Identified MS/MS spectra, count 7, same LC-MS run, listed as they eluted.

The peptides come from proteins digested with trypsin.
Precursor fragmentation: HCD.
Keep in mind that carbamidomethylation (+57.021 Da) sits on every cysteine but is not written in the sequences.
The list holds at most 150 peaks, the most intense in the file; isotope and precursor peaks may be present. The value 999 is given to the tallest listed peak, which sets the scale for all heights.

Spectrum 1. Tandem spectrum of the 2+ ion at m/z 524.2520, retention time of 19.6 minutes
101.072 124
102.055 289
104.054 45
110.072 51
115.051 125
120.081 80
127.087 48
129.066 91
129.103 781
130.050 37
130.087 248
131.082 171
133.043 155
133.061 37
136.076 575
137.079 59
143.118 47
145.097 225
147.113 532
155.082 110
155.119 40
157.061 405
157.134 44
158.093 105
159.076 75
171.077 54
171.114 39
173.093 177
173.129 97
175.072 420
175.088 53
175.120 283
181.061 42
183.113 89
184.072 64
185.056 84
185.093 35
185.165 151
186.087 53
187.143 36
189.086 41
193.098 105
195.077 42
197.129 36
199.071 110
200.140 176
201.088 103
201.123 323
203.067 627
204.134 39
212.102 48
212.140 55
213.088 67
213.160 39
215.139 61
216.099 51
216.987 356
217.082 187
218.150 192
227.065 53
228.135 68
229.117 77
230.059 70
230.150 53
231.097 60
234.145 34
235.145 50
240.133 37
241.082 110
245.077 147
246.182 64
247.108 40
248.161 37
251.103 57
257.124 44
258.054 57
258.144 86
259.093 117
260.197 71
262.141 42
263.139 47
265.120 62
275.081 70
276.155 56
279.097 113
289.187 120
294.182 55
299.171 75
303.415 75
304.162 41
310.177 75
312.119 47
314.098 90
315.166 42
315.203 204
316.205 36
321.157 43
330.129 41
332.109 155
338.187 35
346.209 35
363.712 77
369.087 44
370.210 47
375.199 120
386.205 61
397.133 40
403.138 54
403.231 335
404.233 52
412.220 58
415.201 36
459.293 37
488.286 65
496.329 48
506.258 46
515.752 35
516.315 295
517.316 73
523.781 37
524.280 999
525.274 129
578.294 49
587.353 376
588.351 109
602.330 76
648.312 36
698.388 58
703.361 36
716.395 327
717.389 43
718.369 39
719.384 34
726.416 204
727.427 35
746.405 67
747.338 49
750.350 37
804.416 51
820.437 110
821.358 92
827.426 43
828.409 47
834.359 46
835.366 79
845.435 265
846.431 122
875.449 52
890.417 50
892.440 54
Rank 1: SDEEAINAAK, 0.99
Mods: none; Bonds covered: 8 of 9; Residues the ladder does not order: S1-D2
Fragment matches: 102.055 [imm E], 129.103 [y1-H2O], 130.087 [y1-NH3], 147.113 [y1], 175.072 [a2], 185.056 [b2-H2O], 200.140 [y2-H2O], 201.123 [y2-NH3], 203.067 [b2], 218.150 [y2], 257.124 [int(NAA)], 289.187 [y3], 294.182 [y6++], 299.171 [int(AIN)], 312.119 [int(EEA-H2O)], 314.098 [b3-H2O], 330.129 [int(EEA)], 332.109 [b3], 370.210 [int(AINA)], 386.205 [y4-NH3], 403.231 [y4], 404.233 [y4 M+1], 516.315 [y5], 517.316 [y5 M+1], 587.353 [y6], 588.351 [y6 M+1], 698.388 [y7-H2O], 716.395 [y7], 827.426 [y8-H2O], 828.409 [y8-NH3], 845.435 [y8], 846.431 [y8 M+1]

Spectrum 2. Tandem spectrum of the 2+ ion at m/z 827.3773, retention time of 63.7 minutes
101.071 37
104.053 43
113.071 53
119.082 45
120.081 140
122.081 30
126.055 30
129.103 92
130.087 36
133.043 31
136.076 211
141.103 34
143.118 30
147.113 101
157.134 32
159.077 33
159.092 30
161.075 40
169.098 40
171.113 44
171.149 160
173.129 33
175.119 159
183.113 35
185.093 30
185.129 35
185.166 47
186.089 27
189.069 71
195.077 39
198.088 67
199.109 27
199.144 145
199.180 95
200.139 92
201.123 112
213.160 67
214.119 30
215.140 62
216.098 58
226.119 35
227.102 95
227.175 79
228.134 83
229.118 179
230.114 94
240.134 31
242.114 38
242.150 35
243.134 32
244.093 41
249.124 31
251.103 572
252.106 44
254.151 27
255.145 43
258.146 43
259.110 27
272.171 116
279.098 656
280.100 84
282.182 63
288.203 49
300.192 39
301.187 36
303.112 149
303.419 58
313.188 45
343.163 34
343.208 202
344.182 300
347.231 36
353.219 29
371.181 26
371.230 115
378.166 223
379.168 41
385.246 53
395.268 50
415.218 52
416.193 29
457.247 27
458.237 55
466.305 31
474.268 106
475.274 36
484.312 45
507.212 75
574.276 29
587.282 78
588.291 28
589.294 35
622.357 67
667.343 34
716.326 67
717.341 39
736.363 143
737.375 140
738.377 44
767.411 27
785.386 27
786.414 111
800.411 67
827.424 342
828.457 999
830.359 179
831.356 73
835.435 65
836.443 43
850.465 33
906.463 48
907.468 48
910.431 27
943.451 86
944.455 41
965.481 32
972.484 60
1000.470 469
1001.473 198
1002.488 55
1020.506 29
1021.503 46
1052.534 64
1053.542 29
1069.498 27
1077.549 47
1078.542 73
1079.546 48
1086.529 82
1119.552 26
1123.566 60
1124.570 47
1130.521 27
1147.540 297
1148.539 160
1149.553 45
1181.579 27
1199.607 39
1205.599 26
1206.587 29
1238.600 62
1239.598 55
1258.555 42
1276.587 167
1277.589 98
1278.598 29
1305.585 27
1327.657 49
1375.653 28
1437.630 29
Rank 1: DYVEFGLNEEDAPR, 0.99
Mods: none; Bonds covered: 12 of 13; Residues the ladder does not order: D1-Y2
Fragment matches: 120.081 [imm F], 136.076 [imm Y], 141.103 [int(AP-CO)], 143.118 [int(GL-CO)], 169.098 [int(AP)], 171.113 [int(GL)], 175.119 [y1], 200.139 [int(LN-CO)], 201.123 [int(VE-CO)], 216.098 [int(NE-CO)], 228.134 [int(LN)], 229.118 [int(VE)], 244.093 [int(NE)], 251.103 [a2], 252.106 [a2 M+1], 255.145 [y2-NH3], 272.171 [y2], 279.098 [b2], 280.100 [b2 M+1], 343.208 [y3], 378.166 [b3], 379.168 [b3 M+1], 458.237 [y4], 507.212 [b4], 574.276 [y10++], 587.282 [y5], 588.291 [y5 M+1], 716.326 [y6], 830.359 [y7], 831.356 [y7 M+1], 943.451 [y8], 944.455 [y8 M+1], 1000.470 [y9], 1001.473 [y9 M+1], 1130.521 [y10-NH3], 1147.540 [y10], 1148.539 [y10 M+1], 1258.555 [y11-H2O], 1276.587 [y11], 1277.589 [y11 M+1], 1278.598 [y11 M+2], 1375.653 [y12]

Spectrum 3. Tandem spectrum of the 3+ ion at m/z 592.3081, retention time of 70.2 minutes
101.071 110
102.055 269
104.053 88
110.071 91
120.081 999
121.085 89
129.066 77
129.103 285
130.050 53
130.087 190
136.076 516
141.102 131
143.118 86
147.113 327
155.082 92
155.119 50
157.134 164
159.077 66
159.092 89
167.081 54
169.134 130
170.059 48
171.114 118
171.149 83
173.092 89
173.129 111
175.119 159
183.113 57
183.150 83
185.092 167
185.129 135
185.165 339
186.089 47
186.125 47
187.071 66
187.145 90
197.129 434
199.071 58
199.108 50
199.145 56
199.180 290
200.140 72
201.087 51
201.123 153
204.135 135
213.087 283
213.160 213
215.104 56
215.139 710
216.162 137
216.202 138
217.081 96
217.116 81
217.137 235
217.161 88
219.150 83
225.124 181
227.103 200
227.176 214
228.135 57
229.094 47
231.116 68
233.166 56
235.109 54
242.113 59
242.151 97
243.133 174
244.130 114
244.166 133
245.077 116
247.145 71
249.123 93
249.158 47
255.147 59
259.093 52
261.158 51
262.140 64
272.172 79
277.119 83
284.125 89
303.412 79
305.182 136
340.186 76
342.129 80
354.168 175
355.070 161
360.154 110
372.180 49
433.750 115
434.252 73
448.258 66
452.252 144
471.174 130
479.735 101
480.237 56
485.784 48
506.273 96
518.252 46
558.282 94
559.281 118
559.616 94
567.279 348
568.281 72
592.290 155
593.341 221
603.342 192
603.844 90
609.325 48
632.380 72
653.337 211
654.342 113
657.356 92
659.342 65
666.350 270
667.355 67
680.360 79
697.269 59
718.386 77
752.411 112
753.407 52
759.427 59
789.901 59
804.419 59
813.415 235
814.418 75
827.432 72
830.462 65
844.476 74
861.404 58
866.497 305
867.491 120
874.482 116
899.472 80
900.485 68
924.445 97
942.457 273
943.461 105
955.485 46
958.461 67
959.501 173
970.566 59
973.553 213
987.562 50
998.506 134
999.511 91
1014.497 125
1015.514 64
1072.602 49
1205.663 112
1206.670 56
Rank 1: VPDEEPELPHALLGMK, 0.90
Mods: none; Bonds covered: 7 of 15; Residues the ladder does not order: D3-E5, P6-L8, P9-H10, A11-L12, L13-M15
Fragment matches: 102.055 [imm E], 104.053 [imm M], 110.071 [imm H], 129.103 [y1-H2O], 130.087 [y1-NH3], 147.113 [y1], 169.134 [a2], 197.129 [b2], 433.750 [y8++], 434.252 [y8++ M+1], 448.258 [y4], 559.281 [y15+++], 559.616 [y15+++ M+1], 603.342 [y11++], 603.844 [y11++ M+1], 632.380 [y6], 659.342 [y12-NH3++], 752.411 [y7-NH3], 789.901 [y14++], 866.497 [y8], 1205.663 [y11], 1206.670 [y11 M+1]

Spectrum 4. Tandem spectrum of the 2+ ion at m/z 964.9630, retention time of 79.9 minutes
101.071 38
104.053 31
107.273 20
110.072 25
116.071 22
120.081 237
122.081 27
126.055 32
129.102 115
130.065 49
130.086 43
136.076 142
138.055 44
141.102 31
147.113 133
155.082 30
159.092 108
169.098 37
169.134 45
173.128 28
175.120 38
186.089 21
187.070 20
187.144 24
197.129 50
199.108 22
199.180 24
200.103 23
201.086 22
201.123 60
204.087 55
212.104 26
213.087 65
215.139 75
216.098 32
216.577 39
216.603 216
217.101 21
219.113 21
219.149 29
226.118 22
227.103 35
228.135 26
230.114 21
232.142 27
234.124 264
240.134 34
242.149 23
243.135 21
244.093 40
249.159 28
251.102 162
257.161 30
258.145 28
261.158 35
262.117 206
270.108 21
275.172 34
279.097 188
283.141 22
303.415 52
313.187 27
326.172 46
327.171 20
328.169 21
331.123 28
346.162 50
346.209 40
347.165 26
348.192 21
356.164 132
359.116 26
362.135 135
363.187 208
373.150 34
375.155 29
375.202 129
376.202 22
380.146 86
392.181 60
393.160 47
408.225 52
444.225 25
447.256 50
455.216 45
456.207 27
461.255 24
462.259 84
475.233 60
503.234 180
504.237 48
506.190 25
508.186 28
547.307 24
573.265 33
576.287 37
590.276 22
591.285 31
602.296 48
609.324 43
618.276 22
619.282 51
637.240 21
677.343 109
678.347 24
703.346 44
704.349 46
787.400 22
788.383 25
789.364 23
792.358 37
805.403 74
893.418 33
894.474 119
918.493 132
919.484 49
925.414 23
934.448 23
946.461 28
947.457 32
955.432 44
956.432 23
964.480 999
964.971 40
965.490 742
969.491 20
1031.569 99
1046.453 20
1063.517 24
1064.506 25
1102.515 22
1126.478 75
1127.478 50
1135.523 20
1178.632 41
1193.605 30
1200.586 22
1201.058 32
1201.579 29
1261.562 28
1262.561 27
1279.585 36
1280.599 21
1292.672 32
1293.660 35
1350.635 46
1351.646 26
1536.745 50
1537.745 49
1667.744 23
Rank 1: NFMDENFLLQTETAQK, 0.99
Mods: none; Bonds covered: 14 of 15; Residues the ladder does not order: N1-F2
Fragment matches: 101.071 [imm Q], 104.053 [imm M], 120.081 [imm F], 129.102 [y1-H2O], 130.086 [y1-NH3], 147.113 [y1], 234.124 [a2], 257.161 [y2-H2O], 258.145 [y2-NH3], 262.117 [b2], 275.172 [y2], 346.209 [y3], 359.116 [int(DEN)], 375.155 [b3-H2O], 375.202 [int(NFL)], 376.202 [int(NFL) M+1], 393.160 [b3], 447.256 [y4], 506.190 [int(DENF)], 508.186 [b4], 576.287 [y5], 637.240 [b5], 677.343 [y6], 678.347 [y6 M+1], 787.400 [y7-H2O], 788.383 [y7-NH3], 805.403 [y7], 918.493 [y8], 1031.569 [y9], 1178.632 [y10], 1292.672 [y11], 1536.745 [y13], 1537.745 [y13 M+1]

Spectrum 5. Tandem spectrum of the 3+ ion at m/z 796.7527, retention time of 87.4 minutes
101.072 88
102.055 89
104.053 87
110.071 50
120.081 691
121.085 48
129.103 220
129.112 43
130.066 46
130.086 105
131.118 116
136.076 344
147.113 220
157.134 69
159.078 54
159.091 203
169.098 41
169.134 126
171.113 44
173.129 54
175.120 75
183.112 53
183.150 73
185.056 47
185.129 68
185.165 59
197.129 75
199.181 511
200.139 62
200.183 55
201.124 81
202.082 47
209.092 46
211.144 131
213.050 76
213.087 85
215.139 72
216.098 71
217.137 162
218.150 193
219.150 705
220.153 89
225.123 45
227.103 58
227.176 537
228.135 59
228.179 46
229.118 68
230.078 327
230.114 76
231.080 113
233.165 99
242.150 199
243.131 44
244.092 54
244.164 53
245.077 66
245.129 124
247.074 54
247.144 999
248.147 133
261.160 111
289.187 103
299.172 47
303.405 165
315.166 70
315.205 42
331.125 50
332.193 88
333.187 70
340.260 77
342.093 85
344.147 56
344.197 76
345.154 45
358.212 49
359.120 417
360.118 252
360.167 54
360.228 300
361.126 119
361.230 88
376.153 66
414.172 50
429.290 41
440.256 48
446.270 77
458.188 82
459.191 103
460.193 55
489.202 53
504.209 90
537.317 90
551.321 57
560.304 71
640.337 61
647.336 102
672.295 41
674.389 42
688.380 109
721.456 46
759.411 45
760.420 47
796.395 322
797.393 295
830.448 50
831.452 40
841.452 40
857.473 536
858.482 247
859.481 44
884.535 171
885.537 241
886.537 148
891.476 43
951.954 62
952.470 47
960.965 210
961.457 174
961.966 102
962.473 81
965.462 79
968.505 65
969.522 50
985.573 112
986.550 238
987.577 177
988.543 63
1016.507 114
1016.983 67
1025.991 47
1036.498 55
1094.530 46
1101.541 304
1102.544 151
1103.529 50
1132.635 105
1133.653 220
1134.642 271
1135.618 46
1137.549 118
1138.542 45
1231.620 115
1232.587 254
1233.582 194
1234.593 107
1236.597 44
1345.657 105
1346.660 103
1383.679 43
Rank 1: LIIQPDYQSVSQWAAHYVAAK, 0.99
Mods: none; Bonds covered: 11 of 20; Residues the ladder does not order: P5-V10, S11-W13, Y17-V18
Fragment matches: 101.072 [imm Q], 110.071 [imm H], 129.103 [y1-H2O], 130.086 [y1-NH3], 136.076 [imm Y], 147.113 [y1], 159.091 [imm W], 199.181 [a2], 200.139 [y2-H2O], 200.183 [a2 M+1], 201.124 [y2-NH3], 218.150 [y2], 227.176 [b2], 228.179 [b2 M+1], 242.150 [int(VAA)], 289.187 [y3], 315.166 [int(QSV)], 340.260 [b3], 376.153 [int(PDY)], 504.209 [int(QPDY)], 551.321 [y5], 688.380 [y6], 759.411 [y7], 830.448 [y8], 831.452 [y8 M+1], 951.954 [y17-H2O++], 960.965 [y17++], 1231.620 [y11]
Probably mixed in: IPFVTAAMDTVTEAK/2 at m/z 797.42, with 211.144 [b2], 358.212 [b3], 965.462 [y9], 1036.498 [y10], 1137.549 [y11], 1383.679 [y13]

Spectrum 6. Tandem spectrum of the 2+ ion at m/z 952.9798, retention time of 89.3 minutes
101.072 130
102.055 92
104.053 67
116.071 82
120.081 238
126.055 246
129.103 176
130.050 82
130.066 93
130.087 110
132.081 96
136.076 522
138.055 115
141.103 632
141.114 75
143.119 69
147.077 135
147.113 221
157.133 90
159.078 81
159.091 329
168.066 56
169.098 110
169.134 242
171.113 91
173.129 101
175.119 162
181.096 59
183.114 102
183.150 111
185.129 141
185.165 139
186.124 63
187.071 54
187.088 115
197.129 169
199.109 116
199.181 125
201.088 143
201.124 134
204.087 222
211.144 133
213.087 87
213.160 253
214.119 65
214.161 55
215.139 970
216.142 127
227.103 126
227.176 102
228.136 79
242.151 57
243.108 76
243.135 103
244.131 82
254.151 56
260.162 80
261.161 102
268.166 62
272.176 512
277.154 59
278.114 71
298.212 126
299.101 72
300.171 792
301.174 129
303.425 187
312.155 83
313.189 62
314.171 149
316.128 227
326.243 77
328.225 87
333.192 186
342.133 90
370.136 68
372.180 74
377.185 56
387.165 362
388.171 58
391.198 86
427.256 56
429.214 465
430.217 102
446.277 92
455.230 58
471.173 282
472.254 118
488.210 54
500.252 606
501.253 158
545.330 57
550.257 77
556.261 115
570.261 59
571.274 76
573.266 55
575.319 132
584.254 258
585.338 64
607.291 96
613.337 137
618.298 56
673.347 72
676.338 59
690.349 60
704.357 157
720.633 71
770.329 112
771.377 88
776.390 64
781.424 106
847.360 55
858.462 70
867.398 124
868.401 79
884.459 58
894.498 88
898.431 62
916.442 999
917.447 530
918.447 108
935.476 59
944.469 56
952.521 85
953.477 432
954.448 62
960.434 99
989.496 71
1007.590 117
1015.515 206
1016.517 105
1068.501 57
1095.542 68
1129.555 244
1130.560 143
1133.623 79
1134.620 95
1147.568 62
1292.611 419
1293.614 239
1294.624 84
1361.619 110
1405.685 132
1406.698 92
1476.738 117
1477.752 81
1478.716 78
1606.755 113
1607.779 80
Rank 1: IWEAIYNVPDEEIWK, 0.99
Mods: none; Bonds covered: 12 of 14; Residues the ladder does not order: I1-W2, P9-D10
Fragment matches: 102.055 [imm E], 129.103 [y1-H2O], 130.087 [y1-NH3], 136.076 [imm Y], 147.113 [y1], 159.091 [imm W], 272.176 [a2], 300.171 [b2], 301.174 [b2 M+1], 312.155 [int(VPD)], 314.171 [int(EAI)], 333.192 [y2], 377.185 [int(YNV)], 387.165 [int(WEA)], 388.171 [int(WEA) M+1], 391.198 [int(IYN)], 429.214 [b3], 430.217 [b3 M+1], 446.277 [y3], 471.173 [int(PDEE)], 472.254 [a4], 500.252 [b4], 501.253 [b4 M+1], 575.319 [y4], 584.254 [int(PDEEI)], 585.338 [a5], 613.337 [b5], 704.357 [y5], 776.390 [b6], 898.431 [y7-H2O], 916.442 [y7], 917.447 [y7 M+1], 918.447 [y7 M+2], 944.469 [prec-NH3++], 1015.515 [y8], 1016.517 [y8 M+1], 1129.555 [y9], 1130.560 [y9 M+1], 1292.611 [y10], 1293.614 [y10 M+1], 1294.624 [y10 M+2], 1476.738 [y12], 1477.752 [y12 M+1]

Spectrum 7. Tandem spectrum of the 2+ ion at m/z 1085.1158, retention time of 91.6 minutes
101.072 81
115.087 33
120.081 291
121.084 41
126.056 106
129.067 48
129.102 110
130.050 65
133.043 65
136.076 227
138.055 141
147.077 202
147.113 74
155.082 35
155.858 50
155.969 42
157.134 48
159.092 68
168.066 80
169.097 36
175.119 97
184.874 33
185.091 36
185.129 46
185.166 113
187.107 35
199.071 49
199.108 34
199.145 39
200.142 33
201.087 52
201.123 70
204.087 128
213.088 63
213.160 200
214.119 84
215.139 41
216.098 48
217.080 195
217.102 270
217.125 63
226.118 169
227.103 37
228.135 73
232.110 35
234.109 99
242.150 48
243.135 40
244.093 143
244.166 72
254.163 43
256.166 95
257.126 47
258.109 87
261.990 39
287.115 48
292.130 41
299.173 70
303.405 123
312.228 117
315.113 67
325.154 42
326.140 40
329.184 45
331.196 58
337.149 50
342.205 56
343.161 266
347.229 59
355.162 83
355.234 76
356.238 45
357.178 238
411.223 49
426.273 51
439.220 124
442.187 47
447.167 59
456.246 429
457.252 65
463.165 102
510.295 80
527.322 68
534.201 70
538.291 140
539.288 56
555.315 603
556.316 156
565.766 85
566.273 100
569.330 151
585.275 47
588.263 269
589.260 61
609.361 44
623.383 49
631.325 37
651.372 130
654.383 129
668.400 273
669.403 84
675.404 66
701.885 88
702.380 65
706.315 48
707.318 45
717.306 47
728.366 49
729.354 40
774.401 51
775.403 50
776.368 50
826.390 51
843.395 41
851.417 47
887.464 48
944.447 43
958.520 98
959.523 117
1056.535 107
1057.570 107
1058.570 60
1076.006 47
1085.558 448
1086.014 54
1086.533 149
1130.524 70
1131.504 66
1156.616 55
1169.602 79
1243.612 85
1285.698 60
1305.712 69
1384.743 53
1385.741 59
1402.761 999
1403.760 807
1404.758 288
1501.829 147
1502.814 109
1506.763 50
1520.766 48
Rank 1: VIVNEIVPPEAGYINTIISK, 0.99
Mods: none; Bonds covered: 10 of 19; Residues the ladder does not order: V1-I2, P9-I14, N15-I17, I18-S19
Fragment matches: 129.102 [y1-H2O], 136.076 [imm Y], 147.113 [y1], 185.166 [a2], 213.160 [b2], 258.109 [int(EAG)], 292.130 [int(AGY)], 312.228 [b3], 325.154 [int(VNE-H2O)], 329.184 [int(INT)], 342.205 [int(EIV)], 343.161 [int(VNE)], 347.229 [y3], 355.162 [int(PEAG)], 357.178 [int(NEI)], 426.273 [b4], 456.246 [int(IVNE)], 457.252 [int(IVNE) M+1], 527.322 [a5], 538.291 [b5-NH3], 555.315 [b5], 556.316 [b5 M+1], 651.372 [b6-NH3], 668.400 [b6], 669.403 [b6 M+1], 675.404 [y6], 701.885 [y13++], 702.380 [y13++ M+1], 1305.712 [y12], 1384.743 [y13-H2O], 1385.741 [y13-NH3], 1402.761 [y13], 1403.760 [y13 M+1], 1404.758 [y13 M+2], 1501.829 [y14]